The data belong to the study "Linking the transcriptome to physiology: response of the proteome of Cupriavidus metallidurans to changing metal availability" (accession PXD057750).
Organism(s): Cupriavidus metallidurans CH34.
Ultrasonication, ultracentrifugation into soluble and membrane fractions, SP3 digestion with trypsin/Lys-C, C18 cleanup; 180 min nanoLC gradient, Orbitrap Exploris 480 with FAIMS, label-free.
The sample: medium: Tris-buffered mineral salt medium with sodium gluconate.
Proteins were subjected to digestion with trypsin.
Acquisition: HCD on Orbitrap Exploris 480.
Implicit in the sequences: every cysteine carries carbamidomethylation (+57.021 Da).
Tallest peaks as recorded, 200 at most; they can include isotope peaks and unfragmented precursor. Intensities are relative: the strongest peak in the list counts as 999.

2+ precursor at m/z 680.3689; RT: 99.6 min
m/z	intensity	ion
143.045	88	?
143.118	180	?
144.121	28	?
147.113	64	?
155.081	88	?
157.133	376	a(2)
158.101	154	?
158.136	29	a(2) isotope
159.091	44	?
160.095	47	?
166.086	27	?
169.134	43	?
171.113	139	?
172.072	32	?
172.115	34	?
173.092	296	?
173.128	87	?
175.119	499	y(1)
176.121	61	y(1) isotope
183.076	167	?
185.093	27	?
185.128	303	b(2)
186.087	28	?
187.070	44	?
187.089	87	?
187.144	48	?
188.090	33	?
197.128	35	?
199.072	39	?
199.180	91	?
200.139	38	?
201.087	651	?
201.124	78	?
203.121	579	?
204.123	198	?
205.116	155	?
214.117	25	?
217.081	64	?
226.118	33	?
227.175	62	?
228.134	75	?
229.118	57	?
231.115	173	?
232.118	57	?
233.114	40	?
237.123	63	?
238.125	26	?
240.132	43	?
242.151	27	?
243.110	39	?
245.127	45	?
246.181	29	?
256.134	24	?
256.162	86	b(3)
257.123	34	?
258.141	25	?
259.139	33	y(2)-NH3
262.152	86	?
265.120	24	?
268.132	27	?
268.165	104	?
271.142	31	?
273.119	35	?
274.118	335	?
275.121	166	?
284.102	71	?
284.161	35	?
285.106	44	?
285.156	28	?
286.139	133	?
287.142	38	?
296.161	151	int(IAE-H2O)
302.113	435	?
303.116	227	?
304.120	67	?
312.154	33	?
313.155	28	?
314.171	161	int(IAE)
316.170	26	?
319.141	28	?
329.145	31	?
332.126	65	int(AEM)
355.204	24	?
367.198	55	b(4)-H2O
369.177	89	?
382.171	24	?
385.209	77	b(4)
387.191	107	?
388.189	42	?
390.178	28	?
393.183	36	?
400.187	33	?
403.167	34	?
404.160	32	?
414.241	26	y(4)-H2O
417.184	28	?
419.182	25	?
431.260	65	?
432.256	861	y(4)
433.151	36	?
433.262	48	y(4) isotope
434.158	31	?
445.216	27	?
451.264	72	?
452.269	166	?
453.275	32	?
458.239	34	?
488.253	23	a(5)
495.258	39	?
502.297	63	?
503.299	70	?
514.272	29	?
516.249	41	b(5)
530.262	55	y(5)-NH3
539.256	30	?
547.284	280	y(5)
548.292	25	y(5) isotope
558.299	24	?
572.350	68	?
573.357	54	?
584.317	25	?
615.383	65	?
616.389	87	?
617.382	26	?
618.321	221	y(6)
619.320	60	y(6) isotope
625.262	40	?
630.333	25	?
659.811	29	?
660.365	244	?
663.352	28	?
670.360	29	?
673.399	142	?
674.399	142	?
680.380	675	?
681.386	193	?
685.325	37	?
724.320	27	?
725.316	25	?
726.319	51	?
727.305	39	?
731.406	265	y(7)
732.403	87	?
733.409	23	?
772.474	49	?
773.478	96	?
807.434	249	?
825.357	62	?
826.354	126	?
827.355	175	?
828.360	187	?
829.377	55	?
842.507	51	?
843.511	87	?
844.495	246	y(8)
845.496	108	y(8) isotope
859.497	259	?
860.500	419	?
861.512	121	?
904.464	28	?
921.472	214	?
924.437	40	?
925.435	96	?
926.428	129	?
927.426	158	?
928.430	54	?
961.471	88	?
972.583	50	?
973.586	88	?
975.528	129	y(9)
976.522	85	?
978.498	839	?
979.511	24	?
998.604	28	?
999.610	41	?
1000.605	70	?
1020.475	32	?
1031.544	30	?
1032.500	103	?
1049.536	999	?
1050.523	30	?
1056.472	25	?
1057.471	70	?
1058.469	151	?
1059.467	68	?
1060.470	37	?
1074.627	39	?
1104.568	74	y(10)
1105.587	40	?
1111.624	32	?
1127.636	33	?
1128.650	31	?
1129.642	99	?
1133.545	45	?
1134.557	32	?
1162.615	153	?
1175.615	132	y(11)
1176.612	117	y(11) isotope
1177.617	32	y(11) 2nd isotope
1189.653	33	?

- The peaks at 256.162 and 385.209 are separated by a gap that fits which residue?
  Peak-to-peak difference 129.047; matches glutamate (E), residue mass 129.043.

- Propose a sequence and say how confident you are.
  AIAEMLLADGVTR (99%)

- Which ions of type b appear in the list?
  b2, b3, b4 and b5.

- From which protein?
  Short-chain dehydrogenase/reductase SDR (Rmet_3670, Q1LH34), residues 19 to 31.